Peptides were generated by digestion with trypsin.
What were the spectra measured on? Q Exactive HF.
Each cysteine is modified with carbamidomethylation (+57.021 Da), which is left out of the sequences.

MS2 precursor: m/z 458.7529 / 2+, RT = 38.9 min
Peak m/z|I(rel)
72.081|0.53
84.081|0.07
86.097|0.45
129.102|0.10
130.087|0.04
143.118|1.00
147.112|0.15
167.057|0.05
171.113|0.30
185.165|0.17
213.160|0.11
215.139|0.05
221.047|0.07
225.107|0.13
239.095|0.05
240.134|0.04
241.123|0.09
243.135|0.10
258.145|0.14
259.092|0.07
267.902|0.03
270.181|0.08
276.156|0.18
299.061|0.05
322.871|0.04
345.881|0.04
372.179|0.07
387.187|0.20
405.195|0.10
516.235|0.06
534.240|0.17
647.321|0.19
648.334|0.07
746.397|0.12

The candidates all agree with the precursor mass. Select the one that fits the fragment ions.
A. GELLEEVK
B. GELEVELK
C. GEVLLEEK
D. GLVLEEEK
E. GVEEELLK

D (GLVLEEEK). Series b and y, matched ions: 1 for A, 1 for B, 3 for C, 8 for D and 1 for E.

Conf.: 99%
Marked peaks: 72.081 [V immonium]; 84.081 [K-NH3 immonium]; 86.097 [L/I immonium]; 129.102 [y1-H2O]; 130.087 [y1-NH3]; 143.118 [a2]; 147.112 [y1]; 171.113 [b2]; 185.165 [int(LV-CO)]; 213.160 [int(LV)]; 215.139 [int(LE-CO)]; 243.135 [int(LE)]; 258.145 [y2-H2O]; 259.092 [int(EE)]; 270.181 [b3]; 276.156 [y2]; 372.179 [int(LEE)]; 387.187 [y3-H2O]; 405.195 [y3]; 516.235 [y4-H2O]; 534.240 [y4]; 647.321 [y5]; 746.397 [y6]